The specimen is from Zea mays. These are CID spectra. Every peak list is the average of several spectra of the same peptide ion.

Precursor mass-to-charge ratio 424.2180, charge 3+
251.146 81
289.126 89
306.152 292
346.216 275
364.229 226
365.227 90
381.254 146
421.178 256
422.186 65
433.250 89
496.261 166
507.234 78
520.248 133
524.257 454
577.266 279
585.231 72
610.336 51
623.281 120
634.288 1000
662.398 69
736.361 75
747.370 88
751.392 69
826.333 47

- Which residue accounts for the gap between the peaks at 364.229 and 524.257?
  With a residue mass of 160.031, cysteine (C) with carbamidomethylation matches the gap of 160.028.

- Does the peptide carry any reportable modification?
  Yes: carbamidomethylation on C4.

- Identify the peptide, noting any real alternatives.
  - HLLC(+57.02)IGGVDMR [99%]

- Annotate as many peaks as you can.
  y2 at 306.152; y3 at 421.178; y4 at 520.248; y5 at 577.266; y6 at 634.288; y7 at 747.370; b2 at 251.146; b3 at 364.229; b4 at 524.257; y2-17 at 289.126; b3-18 at 346.216; a4 at 496.261; b3 M+1 at 365.227; y3 M+1 at 422.186

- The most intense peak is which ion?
  m/z 634.288 is identified as y6, representing the last 6 residues (GGVDMR), charge 1+.

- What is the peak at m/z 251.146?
  That peak, m/z 251.146, is b2: the first 2 residues (HL), charge 1+.

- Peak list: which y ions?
  y2, y3, y4, y5, y6 and y7.